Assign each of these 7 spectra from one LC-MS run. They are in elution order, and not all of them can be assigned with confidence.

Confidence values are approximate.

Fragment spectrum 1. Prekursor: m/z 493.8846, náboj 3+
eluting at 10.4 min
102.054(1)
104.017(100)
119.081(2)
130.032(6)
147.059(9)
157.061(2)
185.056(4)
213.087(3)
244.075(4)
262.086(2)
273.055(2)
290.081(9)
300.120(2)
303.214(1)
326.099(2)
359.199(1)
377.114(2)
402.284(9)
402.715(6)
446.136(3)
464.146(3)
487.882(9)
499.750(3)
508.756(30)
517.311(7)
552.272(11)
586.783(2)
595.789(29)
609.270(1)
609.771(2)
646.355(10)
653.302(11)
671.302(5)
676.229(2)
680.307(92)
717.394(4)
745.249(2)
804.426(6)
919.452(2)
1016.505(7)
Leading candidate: C[+71.0371]DSSPDSAEDVRK
Confidence in the match: 90%
Lower-ranked matches: none in contention
Precursor mass error: +0.8 ppm; Backbone bonds with an ion: 11 of 12; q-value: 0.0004
What each peak is:
y9 2+: 508.76
y11 2+: 595.79
y12 2+: 653.30
y10 2+: 552.27
y5: 646.36
a1: 147.06
y3: 402.28
b2: 290.08
precursor-H2O 3+: 487.88
y9: 1016.51
y4: 517.31
y7 2+: 402.72
y7: 804.43
y6: 717.39
y9-H2O 2+: 499.75
internal-PD: 213.09
b4-H2O: 446.14
b4: 464.15
b6: 676.23
b3: 377.11
y8: 919.45
internal-SPD: 300.12
a2: 262.09
y11-H2O 2+: 586.78
b7-H2O: 745.25
y2: 303.21
y6 2+: 359.20
imm E: 102.05

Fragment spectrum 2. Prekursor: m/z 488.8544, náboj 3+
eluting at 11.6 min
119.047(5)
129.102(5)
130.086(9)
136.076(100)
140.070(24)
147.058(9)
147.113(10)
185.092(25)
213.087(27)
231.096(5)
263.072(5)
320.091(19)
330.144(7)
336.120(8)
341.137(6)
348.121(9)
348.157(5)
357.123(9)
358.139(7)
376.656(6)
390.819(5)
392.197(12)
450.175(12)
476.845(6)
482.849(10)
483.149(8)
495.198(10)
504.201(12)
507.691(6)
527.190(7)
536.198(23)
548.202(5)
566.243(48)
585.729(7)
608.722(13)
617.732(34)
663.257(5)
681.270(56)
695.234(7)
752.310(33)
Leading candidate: ETYGEM[+15.9949]ADC[+57.0215]C[+71.0371]AK
Confidence in the match: 40%
Lower-ranked matches: none in contention
What each peak is:
imm Y: 136.08
y10 2+: 617.73
b2-H2O: 213.09
y9 2+: 536.20
y10-H2O 2+: 608.72
y9-CH4SO 2+: 504.20
y3: 392.20
y1: 147.11
precursor-H2O 3+: 482.85
internal-EM[+15.9949]A: 348.12
y1-NH3: 130.09
y9-H2O 2+: 527.19
y10-CH4SO 2+: 585.73
y8 2+: 507.69
y1-H2O: 129.10
b2: 231.10

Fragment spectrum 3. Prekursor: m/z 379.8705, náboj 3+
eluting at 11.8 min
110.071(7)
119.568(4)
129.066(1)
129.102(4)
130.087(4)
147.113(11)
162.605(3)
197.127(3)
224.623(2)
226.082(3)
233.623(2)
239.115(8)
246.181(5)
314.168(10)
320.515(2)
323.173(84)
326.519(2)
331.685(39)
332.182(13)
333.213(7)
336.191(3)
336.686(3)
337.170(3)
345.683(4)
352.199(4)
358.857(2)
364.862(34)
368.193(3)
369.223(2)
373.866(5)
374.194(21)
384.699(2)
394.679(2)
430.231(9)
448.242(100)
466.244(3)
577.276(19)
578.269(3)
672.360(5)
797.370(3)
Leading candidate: HTLNQ[-17.0265]IDSVK
Confidence in the match: 75%
Lower-ranked matches: none in contention
What each peak is:
y4: 448.24
precursor-NH3 3+: 374.19
b5: 577.28
y1: 147.11
y4-H2O: 430.23
b2: 239.12
imm H: 110.07
y3: 333.21
y6: 672.36
y2: 246.18
precursor-H2O 3+: 373.87
b6 2+: 345.68
y1-NH3: 130.09
b3: 352.20
y1-H2O: 129.10
y6 2+: 336.69
b6-NH3 2+: 337.17
b4: 466.24
internal-NQ[-17.0265]: 226.08
b7-NH3 2+: 394.68
y7-H2O 2+: 384.70
y4 2+: 224.62
b4 2+: 233.62

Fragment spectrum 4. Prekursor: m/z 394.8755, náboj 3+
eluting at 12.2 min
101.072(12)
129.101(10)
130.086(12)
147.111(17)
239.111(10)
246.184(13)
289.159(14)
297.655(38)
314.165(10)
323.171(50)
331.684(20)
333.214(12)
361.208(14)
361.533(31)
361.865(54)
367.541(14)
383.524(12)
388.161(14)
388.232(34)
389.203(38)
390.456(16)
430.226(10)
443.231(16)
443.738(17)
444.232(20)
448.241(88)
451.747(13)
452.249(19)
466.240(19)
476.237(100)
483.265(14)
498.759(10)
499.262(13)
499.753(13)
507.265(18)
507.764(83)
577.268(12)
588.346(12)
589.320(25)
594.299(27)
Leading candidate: HTLNQIDS[+27.9949]VK
Confidence in the match: 75%
Lower-ranked matches: none in contention
What each peak is:
y4: 476.24
precursor-NH3 3+: 389.20
b5 2+: 297.66
b5: 594.30
y5: 589.32
b4: 466.24
y1: 147.11
y3: 361.21
y2: 246.18
y1-NH3: 130.09
imm Q: 101.07
b5-NH3: 577.27
b2: 239.11
y1-H2O: 129.10

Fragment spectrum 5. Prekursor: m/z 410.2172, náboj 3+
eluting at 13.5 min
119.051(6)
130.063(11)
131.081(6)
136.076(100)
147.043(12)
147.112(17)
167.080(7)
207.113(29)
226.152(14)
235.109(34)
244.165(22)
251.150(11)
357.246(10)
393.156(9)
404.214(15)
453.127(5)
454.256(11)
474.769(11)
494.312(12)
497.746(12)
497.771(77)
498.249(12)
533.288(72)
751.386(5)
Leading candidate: YASS[+27.9949]ANLHLPK
Confidence in the match: 75%
Lower-ranked matches: YAS[+27.9949]SANLHLPK (10%)
The doubt is over which residue is modified.
Taxon: Bos taurus
What each peak is (top candidate):
imm Y: 136.08
y9 2+: 497.77
y10 2+: 533.29
b2: 235.11
a2: 207.11
y2: 244.17
y1: 147.11
precursor-H2O 3+: 404.21
y4: 494.31
internal-LH: 251.15
y8 2+: 454.26
y3: 357.25

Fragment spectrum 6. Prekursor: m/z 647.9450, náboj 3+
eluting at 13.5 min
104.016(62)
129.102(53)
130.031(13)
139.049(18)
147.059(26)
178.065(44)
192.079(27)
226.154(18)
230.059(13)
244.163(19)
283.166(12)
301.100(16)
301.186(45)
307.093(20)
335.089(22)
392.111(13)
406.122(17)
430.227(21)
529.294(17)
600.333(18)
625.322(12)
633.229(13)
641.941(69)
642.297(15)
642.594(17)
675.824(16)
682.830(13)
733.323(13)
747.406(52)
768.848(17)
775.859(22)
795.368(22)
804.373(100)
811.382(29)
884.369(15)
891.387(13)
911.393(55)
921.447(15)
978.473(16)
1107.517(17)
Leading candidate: C[+57.0215]C[+57.0215]AADDK[+14.0157]EAC[+57.0215]FAVEGPK
Confidence in the match: 35%
Lower-ranked matches: C[+57.0215]C[+57.0215]AADD[+14.0157]KEAC[+57.0215]FAVEGPK (25%); C[+57.0215]C[+57.0215]AAD[+14.0157]DKEAC[+57.0215]FAVEGPK (20%); C[+57.0215]C[+57.0215]AADDKE[+14.0157]AC[+57.0215]FAVEGPK (5%)
The doubt is over which residue is modified.
Taxon: Bos taurus
What each peak is (top candidate):
precursor-H2O 3+: 641.94
y1-H2O: 129.10
y7: 747.41
y3: 301.19
y15 2+: 811.38
y14 2+: 775.86
y4: 430.23
y2: 244.16
y2-H2O: 226.15
y6: 600.33
y5: 529.29
y10: 1107.52
y9: 978.47
y16 2+: 891.39
b3: 392.11
y12 2+: 682.83
y11 2+: 625.32

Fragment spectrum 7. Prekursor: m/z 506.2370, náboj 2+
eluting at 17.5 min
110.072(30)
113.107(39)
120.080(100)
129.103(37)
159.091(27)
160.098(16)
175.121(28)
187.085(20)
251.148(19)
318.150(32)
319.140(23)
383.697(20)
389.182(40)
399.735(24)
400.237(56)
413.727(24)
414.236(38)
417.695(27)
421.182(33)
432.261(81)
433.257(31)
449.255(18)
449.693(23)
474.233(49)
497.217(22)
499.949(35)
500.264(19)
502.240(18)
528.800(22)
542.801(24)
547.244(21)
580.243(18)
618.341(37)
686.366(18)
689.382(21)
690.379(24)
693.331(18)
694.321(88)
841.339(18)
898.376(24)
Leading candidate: LGM[+15.9949]FDLHY
Confidence in the match: 99%
Lower-ranked matches: none in contention
Precursor mass error: +6.2 ppm; Backbone bonds with an ion: 6 of 7; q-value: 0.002; Taxon: Bos taurus
What each peak is:
imm F: 120.08
y5: 694.32
precursor-CH4SO 2+: 474.23
y6-CH4SO 2+: 389.18
y6 2+: 421.18
b3: 318.15
imm H: 110.07
y7-CH4SO 2+: 417.70
y7: 898.38
y2: 319.14
y7 2+: 449.69
y4: 547.24
b5: 580.24
b6: 693.33

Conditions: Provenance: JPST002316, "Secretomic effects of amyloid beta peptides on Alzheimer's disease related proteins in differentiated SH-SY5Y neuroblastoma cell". The sample analysed here came from Homo sapiens. The sample: strain: SH-SY5Y; material: culture medium (secretome); differentiation: retinoic acid and BDNF; treatment: none; medium: DMEM with 10% FBS; method: nanoLC ZenoTOF 7600 DDA. Enzyme used for proteolysis: trypsin. Fragmentation used: HCD.